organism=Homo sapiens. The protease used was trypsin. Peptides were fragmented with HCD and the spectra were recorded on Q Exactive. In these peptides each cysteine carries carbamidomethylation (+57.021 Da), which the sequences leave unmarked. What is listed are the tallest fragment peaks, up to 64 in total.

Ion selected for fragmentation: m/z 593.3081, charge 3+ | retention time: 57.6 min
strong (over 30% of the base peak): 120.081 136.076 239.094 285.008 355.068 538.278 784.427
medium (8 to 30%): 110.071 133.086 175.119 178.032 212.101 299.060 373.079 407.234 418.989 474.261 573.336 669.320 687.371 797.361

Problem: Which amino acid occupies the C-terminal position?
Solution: Arginine, symbol R.

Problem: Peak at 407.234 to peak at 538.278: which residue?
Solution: The match is methionine (M): gap 131.044, residue mass 131.040.

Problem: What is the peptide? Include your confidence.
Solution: VVAHMMPDLPNVGLER [0.99]

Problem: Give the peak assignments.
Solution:
  175.119 y1
  474.261 y4
  573.336 y5
  687.371 y6
  784.427 y7
  407.234 b4
  538.278 b5
  669.320 b6
  110.071 H immonium